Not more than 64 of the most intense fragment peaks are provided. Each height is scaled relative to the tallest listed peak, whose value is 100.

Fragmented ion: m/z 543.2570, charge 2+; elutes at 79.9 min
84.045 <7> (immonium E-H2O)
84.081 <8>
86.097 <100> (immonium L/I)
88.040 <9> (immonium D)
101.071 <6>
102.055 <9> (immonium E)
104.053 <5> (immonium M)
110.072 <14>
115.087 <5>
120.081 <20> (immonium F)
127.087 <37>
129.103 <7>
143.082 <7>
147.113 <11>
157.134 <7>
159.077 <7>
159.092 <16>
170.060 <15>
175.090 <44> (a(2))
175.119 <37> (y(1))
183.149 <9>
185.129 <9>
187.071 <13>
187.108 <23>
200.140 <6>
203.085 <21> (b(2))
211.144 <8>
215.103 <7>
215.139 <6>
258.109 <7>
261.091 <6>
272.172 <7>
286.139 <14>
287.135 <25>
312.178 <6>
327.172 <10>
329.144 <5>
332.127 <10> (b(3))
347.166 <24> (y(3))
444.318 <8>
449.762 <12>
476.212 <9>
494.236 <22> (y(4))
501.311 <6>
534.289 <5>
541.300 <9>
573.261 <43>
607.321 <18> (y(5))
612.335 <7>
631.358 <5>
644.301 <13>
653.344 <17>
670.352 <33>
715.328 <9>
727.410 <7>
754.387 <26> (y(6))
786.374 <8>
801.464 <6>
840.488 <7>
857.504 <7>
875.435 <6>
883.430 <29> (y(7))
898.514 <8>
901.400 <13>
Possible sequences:
1) AMEFLFGDR (near certain)
Modified residues: none; Monoisotopic mass: 1084.5012 Da; Error: -1.6 ppm; Share of listed intensity explained: 41%; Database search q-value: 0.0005

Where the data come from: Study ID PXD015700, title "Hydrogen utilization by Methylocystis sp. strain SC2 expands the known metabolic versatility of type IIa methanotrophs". The sample was sourced from Methylocystis hydrogenophila. Proteins were cut into peptides with trypsin. The instrument was Q Exactive.